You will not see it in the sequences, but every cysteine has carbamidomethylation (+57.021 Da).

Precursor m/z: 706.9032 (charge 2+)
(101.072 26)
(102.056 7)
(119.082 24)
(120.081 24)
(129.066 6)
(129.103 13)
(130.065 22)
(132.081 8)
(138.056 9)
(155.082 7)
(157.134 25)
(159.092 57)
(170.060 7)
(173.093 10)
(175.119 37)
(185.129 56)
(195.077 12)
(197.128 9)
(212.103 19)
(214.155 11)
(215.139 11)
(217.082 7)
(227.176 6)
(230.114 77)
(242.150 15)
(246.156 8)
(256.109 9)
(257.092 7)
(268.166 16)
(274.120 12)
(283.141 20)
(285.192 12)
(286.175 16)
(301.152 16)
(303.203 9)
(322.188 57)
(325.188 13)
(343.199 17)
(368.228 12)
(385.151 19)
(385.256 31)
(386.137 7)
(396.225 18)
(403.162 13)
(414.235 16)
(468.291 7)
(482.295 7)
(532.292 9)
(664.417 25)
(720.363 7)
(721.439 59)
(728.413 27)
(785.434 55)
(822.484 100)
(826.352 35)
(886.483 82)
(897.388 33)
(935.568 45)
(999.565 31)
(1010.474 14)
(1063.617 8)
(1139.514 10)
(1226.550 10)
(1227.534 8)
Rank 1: LATQLTGPVM[Oxidation]PIR
Match probability: 99%
Other contenders: nothing close
Molecular formula: C62H109N17O18S; Error: +4.3 ppm; Explained intensity: 54%; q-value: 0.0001; Source protein: Large ribosomal subunit protein eL13 (Rpl13, P47963); Species: Mus musculus; Observed mass: 1411.792 Da; Residues the ladder does not order: L1-A2, P8-V9, P11-I12
Peak identities:
(101.072 26) (immonium Q)
(102.056 7) (?)
(119.082 24) (?)
(120.081 24) (?)
(129.066 6) (?)
(129.103 13) (?)
(130.065 22) (?)
(132.081 8) (?)
(138.056 9) (?)
(155.082 7) (?)
(157.134 25) (a2)
(159.092 57) (?)
(170.060 7) (?)
(173.093 10) (?)
(175.119 37) (y1)
(185.129 56) (b2)
(195.077 12) (?)
(197.128 9) (?)
(212.103 19) (?)
(214.155 11) (?)
(215.139 11) (?)
(217.082 7) (?)
(227.176 6) (?)
(230.114 77) (?)
(242.150 15) (?)
(246.156 8) (?)
(256.109 9) (?)
(257.092 7) (?)
(268.166 16) (b3-18)
(274.120 12) (?)
(283.141 20) (int. ATQ-18)
(285.192 12) (?)
(286.175 16) (b3)
(301.152 16) (int. ATQ)
(303.203 9) (?)
(322.188 57) (?)
(325.188 13) (int. TQL-18)
(343.199 17) (int. TQL)
(368.228 12) (y3-17)
(385.151 19) (?)
(385.256 31) (y3)
(386.137 7) (?)
(396.225 18) (b4-18)
(403.162 13) (?)
(414.235 16) (b4)
(468.291 7) (y4-64)
(482.295 7) (?)
(532.292 9) (y4)
(664.417 25) (y6-64)
(720.363 7) (?)
(721.439 59) (y7-64)
(728.413 27) (y6)
(785.434 55) (y7)
(822.484 100) (y8-64)
(826.352 35) (?)
(886.483 82) (y8)
(897.388 33) (?)
(935.568 45) (y9-64)
(999.565 31) (y9)
(1010.474 14) (?)
(1063.617 8) (?)
(1139.514 10) (?)
(1226.550 10) (?)
(1227.534 8) (?)

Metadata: The material is from Mus musculus. Experimental condition: strain: GAN-KP gastric cancer cells; material: extracellular vesicles from conditioned medium. Proteins were subjected to digestion with trypsin. Note that the instrument was Q Exactive.